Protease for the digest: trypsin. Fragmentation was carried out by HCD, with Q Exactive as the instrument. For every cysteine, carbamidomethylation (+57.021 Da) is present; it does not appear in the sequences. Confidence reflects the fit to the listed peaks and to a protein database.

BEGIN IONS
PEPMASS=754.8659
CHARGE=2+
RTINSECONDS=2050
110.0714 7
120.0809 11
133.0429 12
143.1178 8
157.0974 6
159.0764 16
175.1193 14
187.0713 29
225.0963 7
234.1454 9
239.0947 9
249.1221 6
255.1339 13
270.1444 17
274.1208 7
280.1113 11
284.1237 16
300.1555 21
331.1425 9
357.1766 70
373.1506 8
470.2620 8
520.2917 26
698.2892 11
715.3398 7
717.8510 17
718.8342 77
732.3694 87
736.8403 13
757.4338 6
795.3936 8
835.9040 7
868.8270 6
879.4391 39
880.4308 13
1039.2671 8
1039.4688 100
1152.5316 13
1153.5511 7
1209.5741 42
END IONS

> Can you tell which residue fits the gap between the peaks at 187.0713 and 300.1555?
Peak-to-peak difference 113.0842; matches leucine or isoleucine (L/I), residue mass 113.0841.

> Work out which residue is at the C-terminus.
R (arginine).

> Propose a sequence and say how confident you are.
DALGICFPDLTMR
Estimated probability: 99%

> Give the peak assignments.
175.1193 -> y1, 520.2917 -> y4, 732.3694 -> y6, 879.4391 -> y7, 1039.4688 -> y8, 1209.5741 -> y10, 187.0713 -> b2, 300.1555 -> b3, 357.1766 -> b4, 470.2620 -> b5, 715.3398 -> y6-NH3, 159.0764 -> a2, 274.1208 -> IC internal, 331.1425 -> GIC internal, 120.0809 -> imm(F), 133.0429 -> imm(C(cam))

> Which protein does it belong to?
Glycerophosphodiester phosphodiesterase GDPDL3 (GDPDL3, Q9SZ11, Arabidopsis thaliana), residues 86 to 98.

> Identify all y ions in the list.
y1, y4, y6, y7, y8 and y10.

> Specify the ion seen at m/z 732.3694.
Ion: y6. m/z: 732.3694. Corresponds to the last 6 residues (PDLTMR), charge 1+.